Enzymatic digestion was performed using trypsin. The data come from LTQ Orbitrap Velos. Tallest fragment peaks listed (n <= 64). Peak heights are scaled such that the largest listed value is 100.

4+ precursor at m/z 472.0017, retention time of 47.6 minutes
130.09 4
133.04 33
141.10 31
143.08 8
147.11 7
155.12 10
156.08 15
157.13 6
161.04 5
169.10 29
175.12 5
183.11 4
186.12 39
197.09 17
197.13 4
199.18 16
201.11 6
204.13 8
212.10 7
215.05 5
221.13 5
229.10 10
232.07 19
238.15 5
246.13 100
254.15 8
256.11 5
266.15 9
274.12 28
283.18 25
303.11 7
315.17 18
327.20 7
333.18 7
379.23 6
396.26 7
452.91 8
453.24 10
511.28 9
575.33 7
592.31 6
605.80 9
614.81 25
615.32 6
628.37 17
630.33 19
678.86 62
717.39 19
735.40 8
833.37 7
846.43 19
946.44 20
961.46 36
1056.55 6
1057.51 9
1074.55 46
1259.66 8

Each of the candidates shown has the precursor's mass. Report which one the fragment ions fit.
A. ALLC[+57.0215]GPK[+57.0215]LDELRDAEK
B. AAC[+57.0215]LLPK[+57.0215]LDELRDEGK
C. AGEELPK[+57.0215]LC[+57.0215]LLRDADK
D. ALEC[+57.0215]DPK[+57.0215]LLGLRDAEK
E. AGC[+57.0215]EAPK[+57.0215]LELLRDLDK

B (AAC[+57.0215]LLPK[+57.0215]LDELRDEGK). Matching the b and y ions to the spectrum gives 1 for A, 14 for B, 3 for C, 1 for D and 1 for E.

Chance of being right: 90%
Annotated peaks:
130.09	y1-NH3
133.04	C(cam) immonium
143.08	b2
147.11	y1
186.12	y2-H2O
204.13	y2
303.11	b3
315.17	y3-H2O
333.18	y3
396.26	internal LPK[+57.0215]
452.91	y11+++
453.24	y11+++ iso1
511.28	internal PK[+57.0215]LD
630.33	y10++
678.86	y11++
717.39	y6
735.40	y12++
846.43	y7
961.46	y8
1057.51	y9-NH3
1074.55	y9
1259.66	y10